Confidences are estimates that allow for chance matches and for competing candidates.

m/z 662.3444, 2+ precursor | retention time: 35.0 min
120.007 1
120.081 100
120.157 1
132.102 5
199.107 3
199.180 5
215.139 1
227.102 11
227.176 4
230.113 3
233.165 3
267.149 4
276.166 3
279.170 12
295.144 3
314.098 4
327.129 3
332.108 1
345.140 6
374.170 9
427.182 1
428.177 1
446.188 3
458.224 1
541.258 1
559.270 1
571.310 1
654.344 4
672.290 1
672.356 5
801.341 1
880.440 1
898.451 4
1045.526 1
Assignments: 132.102: y1; 279.170: y2; 227.176: b2; 571.310: b5; 672.356: b6; 898.451: b8; 1045.526: b9; 654.344: b6-H2O; 880.440: b8-H2O; 199.180: a2; 199.107: int(TP); 215.139: int(LT); 227.102: int(PE); 230.113: int(TQ); 267.149: int(FF-CO); 295.144: int(FF); 327.129: int(TQD-H2O); 345.140: int(TQD); 374.170: int(PEF); 446.188: int(TQDT); 458.224: int(LTQD); 120.081: immonium F
Likeliest peptide: ILTQDTPEFFI (confidence 99%)
Modified residues: none
Calculated mass: 1322.6758 Da
Error: -1.2 ppm
Source protein: BPI fold-containing family B member 1 (BPIFB1, Q8TDL5)
Neutral mass: 1322.674 Da
Specificity: one end was not made by the enzyme

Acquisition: Organism: Homo sapiens. Peptides were generated by digestion with trypsin. Spectra from Q Exactive HF.